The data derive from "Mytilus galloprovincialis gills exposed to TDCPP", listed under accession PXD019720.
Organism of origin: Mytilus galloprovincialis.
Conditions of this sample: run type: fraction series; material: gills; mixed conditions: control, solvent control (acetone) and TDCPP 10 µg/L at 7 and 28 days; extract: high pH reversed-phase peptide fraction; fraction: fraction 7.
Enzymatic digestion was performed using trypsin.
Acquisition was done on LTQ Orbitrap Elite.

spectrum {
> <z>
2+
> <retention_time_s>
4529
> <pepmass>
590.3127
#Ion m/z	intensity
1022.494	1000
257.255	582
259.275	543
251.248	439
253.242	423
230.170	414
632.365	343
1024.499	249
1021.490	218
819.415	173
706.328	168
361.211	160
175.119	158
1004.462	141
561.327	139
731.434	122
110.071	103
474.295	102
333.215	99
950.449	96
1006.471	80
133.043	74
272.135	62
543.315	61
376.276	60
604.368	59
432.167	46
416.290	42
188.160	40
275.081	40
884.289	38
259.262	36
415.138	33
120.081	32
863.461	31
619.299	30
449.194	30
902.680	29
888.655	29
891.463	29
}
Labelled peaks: [(133.043, "immonium C(cam)"), (175.119, "y1"), (230.170, "tag ion"), (272.135, "y2-NH3"), (333.215, "a1"), (361.211, "b1"), (432.167, "y3-NH3"), (449.194, "y3"), (474.295, "b2"), (543.315, "b3-H2O"), (561.327, "b3"), (604.368, "a4"), (619.299, "y5"), (632.365, "b4"), (706.328, "y6"), (731.434, "b5"), (819.415, "y7"), (891.463, "b6")]
Possible peptides: {"[TMT6plex]-MISAVC[Carbamidomethyl]NR": "very strong, 99%"}
Calculated monoisotopic mass: 1178.6103 Da
Matched intensity: 35%
Cleavages seen: 7 of 7
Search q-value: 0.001
Stretches of unproven order: none